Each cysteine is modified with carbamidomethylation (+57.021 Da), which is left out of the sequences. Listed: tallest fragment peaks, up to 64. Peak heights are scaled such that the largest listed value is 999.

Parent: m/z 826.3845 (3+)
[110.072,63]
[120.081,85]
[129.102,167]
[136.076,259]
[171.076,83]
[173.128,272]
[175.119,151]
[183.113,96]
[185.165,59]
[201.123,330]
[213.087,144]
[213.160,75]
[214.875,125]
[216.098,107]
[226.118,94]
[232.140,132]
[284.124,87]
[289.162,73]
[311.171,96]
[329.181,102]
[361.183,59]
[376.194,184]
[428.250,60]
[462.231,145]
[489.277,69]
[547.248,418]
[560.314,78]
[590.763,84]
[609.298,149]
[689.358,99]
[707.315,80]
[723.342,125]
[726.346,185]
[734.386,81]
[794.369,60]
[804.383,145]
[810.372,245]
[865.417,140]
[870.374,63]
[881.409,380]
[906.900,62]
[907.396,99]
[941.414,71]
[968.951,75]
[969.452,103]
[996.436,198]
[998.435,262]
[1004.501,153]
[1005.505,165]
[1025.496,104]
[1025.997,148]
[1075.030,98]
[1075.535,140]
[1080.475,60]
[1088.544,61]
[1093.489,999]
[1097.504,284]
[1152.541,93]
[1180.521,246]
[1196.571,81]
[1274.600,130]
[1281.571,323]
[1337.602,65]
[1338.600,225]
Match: DKWNYYAGVVTSPDASNFTEGR (prob. 99%)
Theoretical neutral mass: 2476.1295 Da
Share of listed intensity explained: 55%
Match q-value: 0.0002
Ions assigned: 1093.49 -> y10, 547.25 -> y10²⁺, 881.41 -> y8, 1281.57 -> y12, 1097.50 -> b9, 998.44 -> b8, 136.08 -> Imm-Y, 1180.52 -> y11, 810.37 -> y7, 996.44 -> y9, 175.12 -> y1, 609.30 -> y5, 804.38 -> y16²⁺, 462.23 -> y4, 213.09 -> int PD, 232.14 -> y2, 723.34 -> y6, 226.12 -> b2-H2O, 284.12 -> int PDA, 120.08 -> Imm-F, 590.76 -> y11²⁺, 1196.57 -> b10, 707.32 -> b5, 941.41 -> b7, 870.37 -> b6, 1080.48 -> b9-NH3, 361.18 -> y3
Probable co-eluting peptide: SILGEM(ox)SLDEALSNR/2 at m/z 825.90, with 201.12 -> b2, 289.16 -> y2, 376.19 -> y3, 489.28 -> y4, 560.31 -> y5, 689.36 -> y6, 1004.50 -> y9, 1337.60 -> y12

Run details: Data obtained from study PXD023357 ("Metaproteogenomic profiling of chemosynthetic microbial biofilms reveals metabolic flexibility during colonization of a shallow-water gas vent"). Sample conditions: organism: microbial mat metagenome (Epsilon- and Gammaproteobacteria); material: filamentous microbial biofilm; setting: shallow-water marine gas vent, about 3 m depth; extract: total protein, Laemmli buffer and urea, in-gel trypsin digest; method: label-free nanoLC-MS/MS, C18, Q Exactive HF, data-dependent acquisition. Digest: trypsin.